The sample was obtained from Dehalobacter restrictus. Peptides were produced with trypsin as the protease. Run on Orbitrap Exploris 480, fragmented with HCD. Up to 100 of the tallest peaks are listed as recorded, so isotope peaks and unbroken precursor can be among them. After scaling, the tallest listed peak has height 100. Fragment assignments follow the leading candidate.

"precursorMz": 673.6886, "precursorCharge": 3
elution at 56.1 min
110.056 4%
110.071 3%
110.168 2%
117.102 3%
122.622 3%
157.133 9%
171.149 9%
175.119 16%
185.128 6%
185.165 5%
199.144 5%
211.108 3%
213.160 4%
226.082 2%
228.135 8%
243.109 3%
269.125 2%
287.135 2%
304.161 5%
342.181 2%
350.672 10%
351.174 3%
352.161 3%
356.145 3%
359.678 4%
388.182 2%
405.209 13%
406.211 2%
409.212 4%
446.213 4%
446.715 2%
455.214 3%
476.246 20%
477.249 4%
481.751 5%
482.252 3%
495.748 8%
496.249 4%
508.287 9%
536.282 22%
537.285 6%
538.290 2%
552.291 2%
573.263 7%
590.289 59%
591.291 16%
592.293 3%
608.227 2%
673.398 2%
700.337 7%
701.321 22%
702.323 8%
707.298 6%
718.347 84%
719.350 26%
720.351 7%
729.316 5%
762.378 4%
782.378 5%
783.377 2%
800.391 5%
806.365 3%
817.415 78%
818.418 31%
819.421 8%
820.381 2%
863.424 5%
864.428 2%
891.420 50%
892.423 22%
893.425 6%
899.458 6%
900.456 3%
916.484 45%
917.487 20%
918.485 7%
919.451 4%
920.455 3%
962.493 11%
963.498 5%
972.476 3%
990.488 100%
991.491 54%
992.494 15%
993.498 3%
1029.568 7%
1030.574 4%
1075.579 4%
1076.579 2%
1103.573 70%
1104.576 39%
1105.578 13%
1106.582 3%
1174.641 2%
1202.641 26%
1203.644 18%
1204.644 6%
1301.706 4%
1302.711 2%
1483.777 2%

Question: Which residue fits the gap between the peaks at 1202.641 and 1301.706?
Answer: The spacing of 99.065 matches valine (V), whose residue mass is 99.068.

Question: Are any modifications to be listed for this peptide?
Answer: Negative.

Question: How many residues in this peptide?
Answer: Peptide length = 18 residues.

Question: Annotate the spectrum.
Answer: y1 +R at 175.119, y2 +E at 304.161, y3 +T at 405.209, y4 +A at 476.246, y5 +N at 590.289, y6 +Q at 718.347, y6^2+ at 359.678, y7 +V at 817.415, y7^2+ at 409.212, y8 +V at 916.484, y9 +I at 1029.568, y13 at 1483.777, b2 +AL at 185.128, b5 +VDH at 536.282, b7 +PE at 762.378, b8 +E at 891.420, b8^2+ at 446.213, b9 +V at 990.488, b9^2+ at 495.748, b10 +I at 1103.573, b10^2+ at 552.291, b11 +V at 1202.641, b12 +V at 1301.706, y2-NH3 at 287.135, y3-NH3 at 388.182, y5-NH3 at 573.263, y6-H2O at 700.337, y6-NH3 at 701.321, y6-H2O^2+ at 350.672, y7-NH3 at 800.391, y8-NH3 at 899.458, b9-H2O at 972.476, a2 at 157.133, a5 at 508.287, a8 at 863.424, a9 at 962.493, a10 at 1075.579, a11 at 1174.641, internal VV-CO at 171.149, internal LV-CO at 185.165, internal VV at 199.144, internal LV at 213.160, internal VQ at 228.135, internal QN at 243.109, internal VDH at 352.161, internal PEE at 356.145, internal PEEV at 455.214, immonium H at 110.071, y6-H2O^2+ iso1 at 351.174, y3 iso1 at 406.211, b8^2+ iso1 at 446.715, y4 iso1 at 477.249, b9^2+ iso1 at 496.249, b5 iso1 at 537.285, b5 iso2 at 538.290, y5 iso1 at 591.291, y5 iso2 at 592.293, y6-NH3 iso1 at 702.323, y6 iso1 at 719.350, y6 iso2 at 720.351, y7 iso1 at 818.418, y7 iso2 at 819.421, a8 iso1 at 864.428, b8 iso1 at 892.423, b8 iso2 at 893.425, y8-NH3 iso1 at 900.456, y8 iso1 at 917.487, y8 iso2 at 918.485, a9 iso1 at 963.498, b9 iso1 at 991.491, b9 iso2 at 992.494, b9 iso3 at 993.498, y9 iso1 at 1030.574, a10 iso1 at 1076.579, b10 iso1 at 1104.576, b10 iso2 at 1105.578, b10 iso3 at 1106.582, b11 iso1 at 1203.644, b11 iso2 at 1204.644, b12 iso1 at 1302.711

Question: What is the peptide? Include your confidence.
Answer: {"ALVDHPEEVIVVQNATER": 0.99}